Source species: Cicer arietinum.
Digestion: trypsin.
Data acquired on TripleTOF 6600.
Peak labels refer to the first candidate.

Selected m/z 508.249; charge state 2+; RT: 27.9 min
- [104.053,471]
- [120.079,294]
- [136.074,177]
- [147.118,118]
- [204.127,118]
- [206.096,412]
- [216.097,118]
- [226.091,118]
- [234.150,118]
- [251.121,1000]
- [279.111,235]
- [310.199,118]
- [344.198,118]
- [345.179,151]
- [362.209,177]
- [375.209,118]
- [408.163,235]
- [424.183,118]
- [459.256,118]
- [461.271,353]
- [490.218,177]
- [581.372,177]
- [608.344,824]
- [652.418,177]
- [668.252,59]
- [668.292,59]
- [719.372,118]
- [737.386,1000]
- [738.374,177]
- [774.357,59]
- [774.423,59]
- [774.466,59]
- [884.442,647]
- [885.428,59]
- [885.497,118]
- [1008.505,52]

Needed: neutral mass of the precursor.
M = (m/z − 1.00728) × 2 = 1014.483 Da.

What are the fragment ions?
y2 234.150
y3 362.209
y4 461.271
y5 608.344
y6 737.386
y7 884.442
b2 279.111
b3 408.163
y3-H2O 344.198
y3-NH3 345.179
y6-H2O 719.372
a2 251.121
int QS 216.097
Imm-M 104.053
Imm-F 120.079

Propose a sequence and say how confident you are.
MFEFVQSK - high, 99%

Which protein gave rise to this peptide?
Protein argonaute 4-like (LOC101514212, A0A1S2XLL1), residues 548 to 555.

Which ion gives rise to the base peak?
The ion a2 gives the peak at m/z 251.121; it corresponds to the first 2 residues (MF), charge 1+, minus CO.

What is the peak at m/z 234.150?
The ion y2 accounts for m/z 234.150: the last 2 residues (SK), charge 1+.

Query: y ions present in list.
y2, y3, y4, y5, y6 and y7.